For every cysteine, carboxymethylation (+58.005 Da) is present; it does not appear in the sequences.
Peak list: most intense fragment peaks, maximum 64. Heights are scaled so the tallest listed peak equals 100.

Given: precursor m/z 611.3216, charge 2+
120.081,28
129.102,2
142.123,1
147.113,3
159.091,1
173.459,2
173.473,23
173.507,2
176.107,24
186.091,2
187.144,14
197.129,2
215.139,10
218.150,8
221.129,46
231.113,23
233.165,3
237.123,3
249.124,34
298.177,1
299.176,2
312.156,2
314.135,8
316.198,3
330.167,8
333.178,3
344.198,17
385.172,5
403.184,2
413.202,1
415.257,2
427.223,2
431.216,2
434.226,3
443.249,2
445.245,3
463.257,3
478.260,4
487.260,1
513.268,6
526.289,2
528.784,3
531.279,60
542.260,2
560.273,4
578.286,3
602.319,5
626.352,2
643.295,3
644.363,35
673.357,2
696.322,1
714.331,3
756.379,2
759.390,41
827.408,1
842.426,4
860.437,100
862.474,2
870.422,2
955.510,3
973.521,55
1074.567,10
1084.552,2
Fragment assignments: 120.081: imm(F) | 129.102: y_1-H2O | 147.113: y_1 | 187.144: int. TI-CO | 197.129: int. TI-H2O | 215.139: int. TI | 218.150: y_2 | 221.129: a_2 | 231.113: b_2-H2O | 249.124: b_2 | 312.156: int. ITD-H2O | 314.135: int. PTD | 330.167: int. ITD | 333.178: y_3 | 344.198: b_3-H2O | 385.172: int. PTDA | 427.223: int. TDLP | 431.216: int. TITD | 434.226: y_4 | 443.249: int. ITDL | 445.245: b_4-H2O | 463.257: b_4 | 478.260: y_9-H2O^2 | 487.260: y_9^2 | 513.268: y_5-H2O | 528.784: y_10-H2O^2 | 531.279: y_5 | 560.273: b_5-H2O | 578.286: b_5 | 602.319: precursor-H2O^2 | 626.352: y_6-H2O | 644.363: y_6 | 673.357: b_6-H2O | 759.390: y_7 | 842.426: y_8-H2O | 860.437: y_8 | 955.510: y_9-H2O | 973.521: y_9 | 1074.567: y_10
Top hit: FTITDLPTDAK, probability 0.99
Modified residues: none; Elemental formula: C55H88N12O19; Monoisotopic mass: 1220.6289 Da; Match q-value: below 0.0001; Stretches of unproven order: none

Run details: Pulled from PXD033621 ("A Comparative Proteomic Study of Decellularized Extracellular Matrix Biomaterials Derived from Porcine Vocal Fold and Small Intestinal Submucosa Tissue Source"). Organism: Sus scrofa. The protease here was trypsin. Instrument = Orbitrap Fusion.